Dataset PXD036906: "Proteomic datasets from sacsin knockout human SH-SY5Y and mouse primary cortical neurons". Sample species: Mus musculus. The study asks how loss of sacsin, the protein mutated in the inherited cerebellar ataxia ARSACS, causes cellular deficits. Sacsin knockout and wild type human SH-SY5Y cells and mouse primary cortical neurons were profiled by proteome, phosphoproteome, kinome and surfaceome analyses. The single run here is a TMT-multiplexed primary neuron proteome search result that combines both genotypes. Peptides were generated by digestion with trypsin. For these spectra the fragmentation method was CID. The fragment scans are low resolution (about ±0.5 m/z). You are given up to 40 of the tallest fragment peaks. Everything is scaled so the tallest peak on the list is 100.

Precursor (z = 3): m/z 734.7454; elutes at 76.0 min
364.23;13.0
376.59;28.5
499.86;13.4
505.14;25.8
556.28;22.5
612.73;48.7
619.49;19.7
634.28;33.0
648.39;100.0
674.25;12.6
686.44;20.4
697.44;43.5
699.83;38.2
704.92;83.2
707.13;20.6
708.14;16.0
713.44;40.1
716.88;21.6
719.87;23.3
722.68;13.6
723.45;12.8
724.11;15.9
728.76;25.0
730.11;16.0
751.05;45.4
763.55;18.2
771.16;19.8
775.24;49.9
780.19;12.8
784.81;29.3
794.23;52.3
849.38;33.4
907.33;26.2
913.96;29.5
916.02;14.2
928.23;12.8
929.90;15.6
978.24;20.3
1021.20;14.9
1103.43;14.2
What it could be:
1) (tmt)-ERPDLASIIALC(cam)EEK(tmt), probability 99%
PTMs: a TMT 6/10/11-plex tag on the N-terminus, carbamidomethylation on C12 and a TMT 6/10/11-plex tag on K15
Elemental formula: C90[13C]8H166N22[15N]2O30S
Theoretical neutral mass: 2201.2131 Da
Matched intensity: 50%
Protein: Kinase non-catalytic C-lobe domain-containing protein 1 (Kndc1, Q0KK55)
Species: Mus musculus
Order taken from the database: E1-D4, L5-S7
Ions assigned:
364.23 b4++
499.86 b7++
505.14 y2
556.28 b8++
612.73 b9++
634.28 y3
648.39 b10++
704.92 b11++
728.76 precursor-H2O+++
784.81 b12++
794.23 y4
849.38 b13++
907.33 y5
913.96 b14++
978.24 y6